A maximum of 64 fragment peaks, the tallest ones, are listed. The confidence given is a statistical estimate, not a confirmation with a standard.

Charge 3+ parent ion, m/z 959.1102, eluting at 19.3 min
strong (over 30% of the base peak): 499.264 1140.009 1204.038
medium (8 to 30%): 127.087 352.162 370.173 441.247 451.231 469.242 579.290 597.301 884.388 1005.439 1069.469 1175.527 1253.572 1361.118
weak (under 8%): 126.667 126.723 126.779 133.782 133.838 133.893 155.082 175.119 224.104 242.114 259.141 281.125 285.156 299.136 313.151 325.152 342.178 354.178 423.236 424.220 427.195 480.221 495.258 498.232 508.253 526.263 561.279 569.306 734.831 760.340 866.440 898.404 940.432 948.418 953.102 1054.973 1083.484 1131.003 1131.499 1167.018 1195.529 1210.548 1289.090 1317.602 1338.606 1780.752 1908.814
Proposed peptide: GPSGAVGAP[+15.9949]GVNGAP[+15.9949]GEAGRDGNP[+15.9949]GNDGPP[+15.9949]GR - 0.70 or something unlisted - 0.30
Peak assignments: a2 (127.087), b2 (155.082), y1 (175.119), b3-18 (224.104), b3 (242.114), b4-18 (281.125), internal GAVG (285.156), b4 (299.136), internal PSGA (313.151), internal GPP[+15.9949]G (325.152), a5 (342.178), b5-18 (352.162), b5 (370.173), a6 (441.247), b6-18 (451.231), b6 (469.242), y5 (499.264), b7-18 (508.253), b7 (526.263), a8 (569.306), b8-18 (579.290), b8 (597.301), y15^2+ (734.831), b11 (866.440), y18^2+ (884.388), y9 (898.404), y20^2+ (948.418), precursor-18^3+ (953.102), y21^2+ (1005.439), y22^2+ (1054.973), y11 (1069.469), y23^2+ (1083.484), y24-18^2+ (1131.003), y24-18^2+ isotope (1131.499), y24^2+ (1140.009), y25-17^2+ (1167.018), y25^2+ (1175.527), y26-17^2+ (1195.529), y26^2+ (1204.038), y27^2+ (1253.572), y28^2+ (1289.090), y29^2+ (1317.602), y30^2+ (1361.118)

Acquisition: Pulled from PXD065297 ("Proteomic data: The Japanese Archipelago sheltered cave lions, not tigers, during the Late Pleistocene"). Modern bone powder (20 mg) incubated in 50 mM ammonium bicarbonate at 65 °C, BCA-quantified, 20 µg digested overnight with trypsin, C18 StageTip cleanup; nanoLC C18 15 cm column, 77-min gradient, Orbitrap DDA. Sample conditions: organism: Panthera tigris; material: bone; setting: modern museum specimen; extract: ammonium bicarbonate extraction, trypsin digestion. Protease: trypsin. Precursors were fragmented using HCD; instrument: Orbitrap Exploris 480.